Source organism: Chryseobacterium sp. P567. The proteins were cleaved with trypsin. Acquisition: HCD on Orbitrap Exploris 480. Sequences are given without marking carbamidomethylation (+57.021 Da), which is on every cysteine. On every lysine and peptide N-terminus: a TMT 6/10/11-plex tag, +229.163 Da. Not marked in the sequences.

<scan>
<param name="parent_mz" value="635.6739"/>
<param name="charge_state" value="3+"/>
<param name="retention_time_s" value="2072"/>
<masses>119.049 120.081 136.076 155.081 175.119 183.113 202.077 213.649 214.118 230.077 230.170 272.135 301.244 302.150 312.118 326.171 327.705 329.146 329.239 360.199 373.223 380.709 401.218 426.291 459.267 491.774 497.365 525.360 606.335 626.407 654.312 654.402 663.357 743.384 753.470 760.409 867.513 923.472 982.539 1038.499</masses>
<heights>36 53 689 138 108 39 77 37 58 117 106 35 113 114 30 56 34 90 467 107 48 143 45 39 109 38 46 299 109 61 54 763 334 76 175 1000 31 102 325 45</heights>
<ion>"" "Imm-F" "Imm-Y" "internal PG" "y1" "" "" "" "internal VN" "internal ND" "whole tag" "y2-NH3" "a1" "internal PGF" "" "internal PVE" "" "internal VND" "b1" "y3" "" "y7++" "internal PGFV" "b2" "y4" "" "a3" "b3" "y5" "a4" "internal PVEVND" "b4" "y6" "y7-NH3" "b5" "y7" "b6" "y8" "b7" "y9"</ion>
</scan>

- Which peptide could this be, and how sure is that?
  VPVEVNDYPGFVANR [very strong]

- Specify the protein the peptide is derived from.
  3-hydroxybutyryl-CoA dehydrogenase (EU348_10325, A0A411DMF8, Chryseobacterium indologenes), residues 177 to 191 (shared; other genes: 3).

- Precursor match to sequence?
  The error is +0.2 ppm, given a calculated m/z of 635.6738.

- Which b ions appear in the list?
  b1, b2, b3, b4, b5, b6 and b7.

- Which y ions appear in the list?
  y1, y3, y4, y5, y6, y7, y8 and y9.